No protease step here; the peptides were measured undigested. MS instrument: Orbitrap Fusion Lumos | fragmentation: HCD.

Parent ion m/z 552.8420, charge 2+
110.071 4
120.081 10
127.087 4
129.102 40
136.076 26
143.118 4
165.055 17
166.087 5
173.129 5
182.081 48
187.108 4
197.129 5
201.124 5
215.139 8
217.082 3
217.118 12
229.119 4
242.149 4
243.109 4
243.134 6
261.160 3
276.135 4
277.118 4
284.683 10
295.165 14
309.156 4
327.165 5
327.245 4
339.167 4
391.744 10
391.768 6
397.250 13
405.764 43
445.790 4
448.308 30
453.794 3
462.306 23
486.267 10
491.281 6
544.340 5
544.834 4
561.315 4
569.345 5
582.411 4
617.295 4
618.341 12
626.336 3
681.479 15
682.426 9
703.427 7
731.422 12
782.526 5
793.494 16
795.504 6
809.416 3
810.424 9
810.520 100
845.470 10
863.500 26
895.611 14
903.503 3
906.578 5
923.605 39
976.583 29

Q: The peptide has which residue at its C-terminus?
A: Tyrosine [Y].

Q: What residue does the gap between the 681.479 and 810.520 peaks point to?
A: The separation is 129.041, consistent with glutamate (E) at residue mass 129.043.

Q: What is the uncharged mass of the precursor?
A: (m/z − 1.00728) × 2 = 1103.669 Da.

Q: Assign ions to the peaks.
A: y1 +Y 182.081 | y2 +I 295.165 | y7 863.500 | y8 +L 976.583 | b5 582.411 | b6 +V 681.479 | b7 +E 810.520 | b7^2 405.764 | b8 +I 923.605 | b8^2 462.306 | b7-NH3 793.494 | b7-NH3^2 397.250 | b8-NH3 906.578 | b8-NH3^2 453.794 | a7 782.526 | a8 895.611 | int VE-CO 201.124 | int EI-CO 215.139 | int VE 229.119 | int EI 243.134 | imm. Y 136.076

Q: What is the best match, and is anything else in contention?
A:
- KLARIVEIY, 99%

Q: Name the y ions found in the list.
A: y1, y2, y7 and y8.